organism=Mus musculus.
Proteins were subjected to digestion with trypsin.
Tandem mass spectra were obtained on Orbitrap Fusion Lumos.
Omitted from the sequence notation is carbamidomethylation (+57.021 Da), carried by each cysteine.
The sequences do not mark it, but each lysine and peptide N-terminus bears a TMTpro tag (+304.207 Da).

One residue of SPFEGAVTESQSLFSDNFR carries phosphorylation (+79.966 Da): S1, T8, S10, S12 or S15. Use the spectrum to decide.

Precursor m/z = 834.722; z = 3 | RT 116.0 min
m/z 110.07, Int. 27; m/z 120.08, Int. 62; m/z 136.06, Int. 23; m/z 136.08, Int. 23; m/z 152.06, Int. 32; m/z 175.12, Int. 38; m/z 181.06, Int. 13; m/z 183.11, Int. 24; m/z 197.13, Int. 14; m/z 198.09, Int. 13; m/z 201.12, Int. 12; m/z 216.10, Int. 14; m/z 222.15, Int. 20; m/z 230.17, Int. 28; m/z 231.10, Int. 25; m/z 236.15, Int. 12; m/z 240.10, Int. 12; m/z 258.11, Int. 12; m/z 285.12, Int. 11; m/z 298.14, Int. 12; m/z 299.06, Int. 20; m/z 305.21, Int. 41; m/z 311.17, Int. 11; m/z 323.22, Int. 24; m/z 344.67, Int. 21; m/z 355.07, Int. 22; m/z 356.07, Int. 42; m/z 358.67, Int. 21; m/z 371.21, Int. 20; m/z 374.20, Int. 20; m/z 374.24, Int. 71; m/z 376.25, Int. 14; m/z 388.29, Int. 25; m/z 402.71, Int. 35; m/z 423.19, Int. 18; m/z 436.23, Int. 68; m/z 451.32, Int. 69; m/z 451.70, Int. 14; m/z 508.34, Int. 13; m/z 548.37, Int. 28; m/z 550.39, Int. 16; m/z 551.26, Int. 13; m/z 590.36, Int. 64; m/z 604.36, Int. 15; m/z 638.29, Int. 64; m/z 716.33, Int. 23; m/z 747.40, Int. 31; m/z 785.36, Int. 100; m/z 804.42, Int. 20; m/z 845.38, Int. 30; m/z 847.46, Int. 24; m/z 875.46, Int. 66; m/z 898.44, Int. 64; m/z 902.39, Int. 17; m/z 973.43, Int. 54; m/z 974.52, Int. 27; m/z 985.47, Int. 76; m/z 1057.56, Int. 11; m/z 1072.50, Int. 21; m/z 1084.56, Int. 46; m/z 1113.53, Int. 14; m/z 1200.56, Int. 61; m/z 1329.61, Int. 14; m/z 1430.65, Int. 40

It is on S1, making the peptide S[Phospho]PFEGAVTESQSLFSDNFR. The observation of b4 at 845.38, b6 at 973.43 and y12 at 1430.65 is consistent with S1 and inconsistent with T8. A modification at S1 accounts for b6 at 973.43, y10 at 1200.56 and y12 at 1430.65, whereas one at S10 does not. S1 fits b6 at 973.43, y8 at 985.47 and y10 at 1200.56; the alternative, S12, fails to.

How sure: very strong
Interpreted peaks: 120.08 (imm(F)); 175.12 (y1); 183.11 (VT-18 internal); 198.09 (SQ-18 internal); 201.12 (VT internal); 216.10 (SQ internal); 231.10 (TE internal); 240.10 (EGA-18 internal); 258.11 (EGA internal); 305.21 (intact tag); 436.23 (y3); 551.26 (y4); 638.29 (y5); 716.33 (b3); 747.40 (b4-98); 785.36 (y6); 804.42 (b5-98); 845.38 (b4); 875.46 (b6-98); 898.44 (y7); 902.39 (b5); 973.43 (b6); 974.52 (b7-98); 985.47 (y8); 1072.50 (b7); 1113.53 (y9); 1200.56 (y10); 1329.61 (y11); 1430.65 (y12)